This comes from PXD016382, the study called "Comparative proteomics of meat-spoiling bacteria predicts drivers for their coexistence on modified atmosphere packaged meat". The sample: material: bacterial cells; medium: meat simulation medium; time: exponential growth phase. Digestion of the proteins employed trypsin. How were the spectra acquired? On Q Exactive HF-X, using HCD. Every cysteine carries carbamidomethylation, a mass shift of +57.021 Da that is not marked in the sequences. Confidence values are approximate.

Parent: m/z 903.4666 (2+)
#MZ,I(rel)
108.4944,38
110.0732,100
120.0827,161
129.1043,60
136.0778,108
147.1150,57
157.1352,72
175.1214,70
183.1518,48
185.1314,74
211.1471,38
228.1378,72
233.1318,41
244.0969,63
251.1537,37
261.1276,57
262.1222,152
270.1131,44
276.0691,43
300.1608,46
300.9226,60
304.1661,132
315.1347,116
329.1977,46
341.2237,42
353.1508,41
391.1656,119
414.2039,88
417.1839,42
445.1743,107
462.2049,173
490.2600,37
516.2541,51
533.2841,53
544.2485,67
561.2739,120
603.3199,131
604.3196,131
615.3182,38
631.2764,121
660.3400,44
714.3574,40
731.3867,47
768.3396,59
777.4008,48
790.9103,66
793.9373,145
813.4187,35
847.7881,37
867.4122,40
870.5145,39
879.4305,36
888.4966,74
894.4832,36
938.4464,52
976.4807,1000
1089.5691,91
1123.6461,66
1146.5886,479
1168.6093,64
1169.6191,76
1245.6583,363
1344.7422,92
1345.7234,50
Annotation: y1 +R = 175.1214; y3 +GP = 329.1977; y8 = 879.4305; y9 +P = 976.4807; y10 +L = 1089.5691; y11 +G = 1146.5886; y12 +V = 1245.6583; b2 +FN = 262.1222; b3 +E = 391.1656; b4 +A = 462.2049; b5 +V = 561.2739; b6 +V = 660.3400; b4-NH3 = 445.1743; b5-NH3 = 544.2485; b8-NH3 = 813.4187; int LP-CO = 183.1518; int LP = 211.1471; int NE = 244.0969; int EAV = 300.1608; int NEA = 315.1347; int NEAV = 414.2039; immonium F = 120.0827; immonium Y = 136.0778
Possible identities:
  FNEAVVGLPGGCYLGPR: 99%
PTMs: only the fixed ones
Molecular formula: C81H124N22O23S
Calculated monoisotopic mass: 1804.8930 Da
Error: +14.2 ppm
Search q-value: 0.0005
Protein match: UDP-N-acetylglucosamine 1-carboxyvinyltransferase (murAB, A0A1D2LBL5)
Taxon: Brochothrix thermosphacta